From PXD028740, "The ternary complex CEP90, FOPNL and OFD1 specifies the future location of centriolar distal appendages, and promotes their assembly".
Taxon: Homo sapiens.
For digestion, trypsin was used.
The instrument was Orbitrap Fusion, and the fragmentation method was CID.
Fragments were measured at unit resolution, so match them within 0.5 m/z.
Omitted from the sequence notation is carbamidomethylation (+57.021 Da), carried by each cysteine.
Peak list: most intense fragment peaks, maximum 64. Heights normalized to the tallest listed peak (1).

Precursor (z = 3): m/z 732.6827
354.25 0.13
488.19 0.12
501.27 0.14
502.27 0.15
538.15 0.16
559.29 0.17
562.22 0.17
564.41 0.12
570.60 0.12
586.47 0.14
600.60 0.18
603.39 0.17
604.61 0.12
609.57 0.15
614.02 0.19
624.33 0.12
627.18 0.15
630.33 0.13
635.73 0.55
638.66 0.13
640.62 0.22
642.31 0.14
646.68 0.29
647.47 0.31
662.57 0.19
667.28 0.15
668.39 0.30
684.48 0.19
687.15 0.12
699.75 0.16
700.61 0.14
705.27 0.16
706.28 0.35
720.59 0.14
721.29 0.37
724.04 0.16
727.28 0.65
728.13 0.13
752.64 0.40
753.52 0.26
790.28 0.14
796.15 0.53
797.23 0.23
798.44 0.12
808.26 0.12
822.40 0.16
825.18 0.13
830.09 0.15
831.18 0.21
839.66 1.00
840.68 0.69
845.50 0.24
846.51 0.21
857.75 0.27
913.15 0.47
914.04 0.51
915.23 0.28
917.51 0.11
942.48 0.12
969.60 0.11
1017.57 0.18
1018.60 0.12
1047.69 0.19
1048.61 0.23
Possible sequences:
1) EELM(+15.99)SSDLEETAGSTSIPKR, 99%
PTMs: oxidation on M4
Elemental formula: C89H150N24O38S
Calculated mass: 2195.0264 Da
Precursor error: -0.0 ppm
Backbone bonds with an ion: 9 of 19
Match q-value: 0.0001
From protein: Nucleolar protein 56 (NOP56, O00567)
Location: 515-534
Species: Homo sapiens
Observed mass: 2195.026 Da
Fragment assignments:
y16 2+ 839.66
y15 2+ 796.15
y17 2+ 913.15
y14 2+ 752.64
y8 845.50
y10 1017.57
y12 2+ 638.66
b3-H2O 354.25
y10 isotope 1018.60
b7 808.26
y18 2+ 969.60